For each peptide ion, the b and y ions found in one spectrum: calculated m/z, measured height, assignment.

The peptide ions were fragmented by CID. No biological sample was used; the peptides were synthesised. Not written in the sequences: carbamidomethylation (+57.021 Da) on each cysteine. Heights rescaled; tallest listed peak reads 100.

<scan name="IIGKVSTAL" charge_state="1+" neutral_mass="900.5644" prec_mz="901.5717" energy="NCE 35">
<m_z>391.219 412.292 490.287 511.360 598.392 618.382 675.404 699.440 770.477 788.488</m_z>
<relInt>1 7 1 25 10 3 18 27 100 8</relInt>
<assignment>"y4+" "b4+" "y5+" "b5+" "b6+" "y6+" "y7+" "b7+" "b8+" "y8+"</assignment>
</scan>

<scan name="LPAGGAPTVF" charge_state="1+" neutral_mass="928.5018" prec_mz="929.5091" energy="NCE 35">
<m_z>265.155 282.181 339.203 366.202 396.224 463.255 467.261 534.292 564.314 591.314 648.335 665.362 719.372 764.430 816.425</m_z>
<relInt>2 1 1 2 3 58 57 11 3 1 6 13 7 100 14</relInt>
<assignment>"y2+" "b3+" "b4+" "y3+" "b5+" "y4+" "b6+" "y5+" "b7+" "y6+" "y7+" "b8+" "y8+" "b9+" "y9+"</assignment>
</scan>

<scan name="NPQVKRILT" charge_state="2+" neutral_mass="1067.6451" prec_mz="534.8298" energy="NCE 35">
<m_z>212.103 233.150 284.166 315.719 340.162 346.234 362.217 365.253 418.759 429.282 439.230 475.301 477.808 502.335 567.325 630.430 723.426 729.498 836.510 857.557 949.594 954.609</m_z>
<relInt>4 2 1 1 13 1 7 1 55 20 13 84 100 19 2 27 5 28 5 7 1 1</relInt>
<assignment>"b2+" "y2+" "b5++" "y5++" "b3+" "y3+" "b6++" "y6++" "b7++" "y7++" "b4+" "b8++" "y8++" "y4+" "b5+" "y5+" "b6+" "y6+" "b7+" "y7+" "b8+" "y8+"</assignment>
</scan>

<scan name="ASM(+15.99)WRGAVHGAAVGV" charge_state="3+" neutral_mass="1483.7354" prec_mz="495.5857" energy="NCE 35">
<m_z>159.076 175.108 274.176 306.112 324.650 345.213 353.160 355.203 388.679 390.722 416.250 419.233 438.213 473.272 506.743 535.253 570.772 590.323 606.291 610.331 648.292 655.825 663.840 684.336 705.314 707.356 709.399 776.351 780.436 837.458 875.419 1012.478</m_z>
<relInt>1 7 2 1 1 1 1 1 1 1 1 1 1 1 1 1 1 1 9 1 1 100 2 94 1 1 1 1 1 1 1 1</relInt>
<assignment>"b2+" "y2+" "y3+" "b3+" "b5++" "y4+" "b6++" "y8++" "b7++" "y9++" "y5+" "y10++" "b8++" "y6+" "b9++" "b10++" "b11++" "y12++" "b12++" "y7+" "b5+" "b13++" "y13++" "b14++" "b6+" "y14++" "y8+" "b7+" "y9+" "y10+" "b8+" "b9+"</assignment>
</scan>

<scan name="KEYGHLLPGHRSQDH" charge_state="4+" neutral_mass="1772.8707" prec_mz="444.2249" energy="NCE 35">
<m_z>136.055 156.077 200.085 205.768 211.108 243.462 258.145 260.456 271.104 281.157 308.148 311.814 313.508 321.651 332.515 349.509 364.690 378.201 387.204 390.181 399.162 418.692 421.208 421.232 430.235 432.890 451.897 459.246 467.218 469.758 478.230 486.194 498.269 501.932 506.252 523.760 540.274 549.266 566.799 580.302 615.289 642.295 644.849 648.831 677.342 688.365 728.373 758.874 779.354 823.395 836.376 841.457 933.429 938.509 1046.513</m_z>
<relInt>1 12 1 1 1 1 1 1 1 1 9 15 1 1 1 3 19 1 7 11 20 5 24 24 3 8 3 5 100 1 2 6 1 5 18 36 18 42 1 25 11 1 1 2 1 1 5 1 6 1 1 2 1 1 1</relInt>
<assignment>"y2++" "y1+" "y3++" "b5+++" "b3++" "b6+++" "b2+" "y6+++" "y2+" "b7+++" "b5++" "y8+++" "b8+++" "y5++" "b9+++" "y9+++" "b6++" "b10+++" "y10+++" "y6++" "y3+" "y7++" "b3+" "b7++" "b11+++" "y11+++" "y12+++" "b12+++" "y8++" "b8++" "b4+" "y4+" "b9++" "b13+++" "y13+++" "y9++" "b14+++" "y14+++" "b10++" "y10++" "b5+" "y5+" "b11++" "y11++" "y12++" "b12++" "b6+" "y13++" "y6+" "y14++" "y7+" "b7+" "y8+" "b8+" "y9+"</assignment>
</scan>